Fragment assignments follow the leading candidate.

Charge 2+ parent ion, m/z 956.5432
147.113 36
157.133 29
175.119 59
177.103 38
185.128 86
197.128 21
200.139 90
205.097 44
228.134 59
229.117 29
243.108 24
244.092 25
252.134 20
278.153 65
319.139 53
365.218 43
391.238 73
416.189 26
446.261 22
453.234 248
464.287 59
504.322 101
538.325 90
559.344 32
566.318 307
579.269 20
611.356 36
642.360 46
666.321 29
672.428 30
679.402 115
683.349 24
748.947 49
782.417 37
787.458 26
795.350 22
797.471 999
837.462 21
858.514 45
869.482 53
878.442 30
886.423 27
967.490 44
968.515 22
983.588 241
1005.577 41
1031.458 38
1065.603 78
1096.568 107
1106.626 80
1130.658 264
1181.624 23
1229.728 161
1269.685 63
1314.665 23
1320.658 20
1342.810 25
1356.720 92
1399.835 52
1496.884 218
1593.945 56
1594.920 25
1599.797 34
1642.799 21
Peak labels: 175.12 y1 +R; 787.46 y7; 983.59 y9 +PV; 1130.66 y10 +F; 1229.73 y11 +V; 1342.81 y12 +L; 1399.84 y13 +G; 1496.88 y14 +P; 748.95 y14++; 1593.95 y15 +P; 797.47 y15++; 205.10 b2 +GF; 319.14 b3 +N; 416.19 b4 +P; 683.35 b7 +PGL; 782.42 b8 +V; 666.32 b7-NH3; 177.10 a2; 197.13 internal-PV; 252.13 internal-PPG; 365.22 internal-PPGL; 464.29 internal-PPGLV; 611.36 internal-PPGLVF
Proposed sequence: GFNPPGLVFPVSAVILER
Certainty: 90%
Mods: none
Formula: C91H142N22O23
Calculated monoisotopic mass: 1911.0618 Da
Error: +5.2 ppm
Matched intensity: 51%
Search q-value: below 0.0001
Protein: Filamentation induced by cAMP protein Fic (Pden_1534, A1B290)
Observed mass: 1911.072 Da
Further peaks fit a co-eluting peptide: NITEYGAFVDLGGVDGLLHVTDM(ox)AWR/3 at m/z 955.80, with 228.13 b2; 579.27 y4; 795.35 y6; 1314.67 y11; 1642.80 y15

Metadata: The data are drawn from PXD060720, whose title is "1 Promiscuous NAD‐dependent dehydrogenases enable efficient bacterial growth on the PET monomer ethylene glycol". Taxon: Paracoccus denitrificans SD1. Sample conditions: material: cells. Protease: trypsin. MS/MS on Orbitrap Exploris 480, fragmentation by HCD.